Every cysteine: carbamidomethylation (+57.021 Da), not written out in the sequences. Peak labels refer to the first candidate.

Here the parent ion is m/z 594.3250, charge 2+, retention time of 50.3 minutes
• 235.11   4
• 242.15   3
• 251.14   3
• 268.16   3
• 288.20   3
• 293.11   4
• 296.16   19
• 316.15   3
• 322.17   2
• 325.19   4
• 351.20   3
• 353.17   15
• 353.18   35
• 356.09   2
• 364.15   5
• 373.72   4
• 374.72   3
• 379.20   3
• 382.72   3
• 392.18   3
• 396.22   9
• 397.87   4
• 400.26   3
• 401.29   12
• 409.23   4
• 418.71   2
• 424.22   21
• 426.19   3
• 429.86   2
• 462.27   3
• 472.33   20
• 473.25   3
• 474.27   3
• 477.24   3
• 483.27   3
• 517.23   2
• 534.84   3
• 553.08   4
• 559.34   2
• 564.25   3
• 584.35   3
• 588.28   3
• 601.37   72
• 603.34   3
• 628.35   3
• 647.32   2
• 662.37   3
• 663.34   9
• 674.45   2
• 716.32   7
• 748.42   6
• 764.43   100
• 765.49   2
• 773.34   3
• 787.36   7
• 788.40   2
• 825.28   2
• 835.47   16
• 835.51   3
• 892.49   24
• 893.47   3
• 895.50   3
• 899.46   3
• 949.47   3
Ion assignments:
288.20 → y2
401.29 → y3
472.33 → y4
601.37 → y5
764.43 → y6
382.72 → y6^2
835.47 → y7
892.49 → y8
296.16 → b3
353.18 → b4
424.22 → b5
716.32 → b7
787.36 → b8
409.23 → y7-H2O^2
268.16 → a3
325.19 → a4
396.22 → a5
235.11 → AY internal
364.15 → AYE internal
Candidate peptides: {"[Gln->pyro-Glu]-QLAGAYEALIR": 0.99}
Chemical formula: C54H86N14O16 | Mass error: +0.7 ppm | Share of listed intensity explained: 71% | Backbone bonds with an ion: 7 of 10 | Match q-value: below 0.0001 | Source protein: Succinyl-diaminopimelate desuccinylase (dapE, B8GYE7)

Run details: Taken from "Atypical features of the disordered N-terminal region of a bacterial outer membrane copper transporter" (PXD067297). organism=Caulobacter vibrioides NA1000. Sample conditions: strain: NA1000; medium: PYE. enzyme=trypsin. For these measurements the instrument was timsTOF Pro.